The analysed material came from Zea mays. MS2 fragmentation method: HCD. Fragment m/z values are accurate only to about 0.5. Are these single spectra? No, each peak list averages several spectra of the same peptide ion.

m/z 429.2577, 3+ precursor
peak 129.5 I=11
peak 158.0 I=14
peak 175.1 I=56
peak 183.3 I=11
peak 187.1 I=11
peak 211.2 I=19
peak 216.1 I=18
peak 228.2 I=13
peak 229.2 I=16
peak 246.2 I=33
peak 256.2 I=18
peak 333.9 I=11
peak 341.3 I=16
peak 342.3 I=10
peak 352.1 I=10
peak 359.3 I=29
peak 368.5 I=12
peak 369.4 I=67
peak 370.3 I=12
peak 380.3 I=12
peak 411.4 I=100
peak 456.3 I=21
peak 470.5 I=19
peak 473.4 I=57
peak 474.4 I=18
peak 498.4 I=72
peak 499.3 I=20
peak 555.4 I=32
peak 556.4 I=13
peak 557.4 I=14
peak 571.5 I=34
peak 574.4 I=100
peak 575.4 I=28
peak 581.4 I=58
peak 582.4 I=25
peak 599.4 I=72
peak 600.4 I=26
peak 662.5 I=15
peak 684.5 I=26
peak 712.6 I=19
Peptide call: RVLETLTNLAR
Confidence: 99%
Elemental formula: C55H100N18O17 | Monoisotopic mass: 1284.7514 Da | Intensity explained: 66% | Residues the ladder does not order: R1-V2
Fragment annotation:
175.1,y1
246.2,y2
359.3,y3
473.4,y4
574.4,y5
256.2,b2
369.4,b3
498.4,b4
599.4,b5
712.6,b6
229.2,y2-NH3
456.3,y4-NH3
581.4,b5-H2O
228.2,a2 or y2-H2O
341.3,a3 or y3-H2O
370.3,b3 M+1
474.4,y4 M+1
499.3,b4 M+1
575.4,y5 M+1
582.4,b5-H2O M+1
600.4,b5 M+1